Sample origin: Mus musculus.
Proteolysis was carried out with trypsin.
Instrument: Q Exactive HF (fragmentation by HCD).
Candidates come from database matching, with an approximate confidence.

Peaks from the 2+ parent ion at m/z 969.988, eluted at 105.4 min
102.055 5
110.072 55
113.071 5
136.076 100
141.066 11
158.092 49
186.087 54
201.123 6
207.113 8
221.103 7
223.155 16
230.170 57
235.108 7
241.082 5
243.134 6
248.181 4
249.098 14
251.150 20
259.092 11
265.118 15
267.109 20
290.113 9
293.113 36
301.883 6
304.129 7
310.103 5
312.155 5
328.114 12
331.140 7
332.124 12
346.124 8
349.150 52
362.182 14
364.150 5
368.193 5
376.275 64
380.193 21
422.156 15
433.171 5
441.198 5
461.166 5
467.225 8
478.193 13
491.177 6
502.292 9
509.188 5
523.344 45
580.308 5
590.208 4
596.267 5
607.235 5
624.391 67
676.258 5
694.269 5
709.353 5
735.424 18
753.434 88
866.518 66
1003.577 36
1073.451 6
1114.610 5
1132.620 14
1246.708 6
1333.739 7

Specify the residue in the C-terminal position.
K (lysine).

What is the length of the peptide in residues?
14 amino acid residues.

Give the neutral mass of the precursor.
The calculation (m/z − 1.00728) × 2 returns 1937.961 Da.

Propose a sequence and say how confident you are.
NAYEESLEHLETFK[TMT6plex]
Confidence in the match: 99%
Could also be: none

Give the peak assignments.
376.275 y1 +K[TMT6plex], 523.344 y2 +F, 624.391 y3 +T, 753.434 y4 +E, 866.518 y5 +L, 1003.577 y6 +H, 1132.620 y7 +E, 186.087 b2 +NA, 349.150 b3 +Y, 478.193 b4 +E, 607.235 b5 +E, 694.269 b6 +S, 1073.451 b9 +LEH, 735.424 y4-18, 1114.610 y7-18, 331.140 b3-18, 332.124 b3-17, 461.166 b4-17, 590.208 b5-17, 676.258 b6-18, 158.092 a2, 201.123 int(SL), 207.113 int(AY-28), 223.155 int(HL-28), 235.108 int(AY), 241.082 int(EE-18), 243.134 int(LE), 249.098 int(EH-18), 251.150 int(HL), 259.092 int(EE), 265.118 int(YE-28), 267.109 int(EH), 293.113 int(YE), 328.114 int(EES-18), 346.124 int(EES), 362.182 int(LEH-18), 364.150 int(AYE), 380.193 int(LEH), 422.156 int(YEE), 467.225 int(SLEH), 509.188 int(YEES), 102.055 E immonium, 110.072 H immonium, 136.076 Y immonium, 230.170 tag ion

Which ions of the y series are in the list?
y1, y2, y3, y4, y5, y6 and y7.